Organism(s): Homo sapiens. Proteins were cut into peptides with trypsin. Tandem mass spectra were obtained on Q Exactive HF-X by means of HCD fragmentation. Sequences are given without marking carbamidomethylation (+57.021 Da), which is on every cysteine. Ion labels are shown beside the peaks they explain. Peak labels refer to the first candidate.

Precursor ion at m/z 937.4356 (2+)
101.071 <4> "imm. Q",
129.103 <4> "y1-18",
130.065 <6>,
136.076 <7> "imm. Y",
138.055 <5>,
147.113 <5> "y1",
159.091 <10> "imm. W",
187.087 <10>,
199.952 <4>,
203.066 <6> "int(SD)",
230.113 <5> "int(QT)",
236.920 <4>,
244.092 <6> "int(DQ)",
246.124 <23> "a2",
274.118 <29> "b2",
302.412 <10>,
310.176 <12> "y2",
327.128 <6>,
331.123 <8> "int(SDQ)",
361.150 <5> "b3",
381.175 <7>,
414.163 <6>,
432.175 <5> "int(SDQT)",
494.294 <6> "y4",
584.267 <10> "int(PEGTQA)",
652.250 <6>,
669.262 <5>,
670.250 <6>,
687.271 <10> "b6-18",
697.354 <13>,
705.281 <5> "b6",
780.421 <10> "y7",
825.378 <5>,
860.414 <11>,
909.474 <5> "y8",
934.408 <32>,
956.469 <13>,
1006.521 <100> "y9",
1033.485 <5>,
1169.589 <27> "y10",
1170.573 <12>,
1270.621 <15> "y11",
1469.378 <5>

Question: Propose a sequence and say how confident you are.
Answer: SWSDQTYPEGTQAIYK (99%)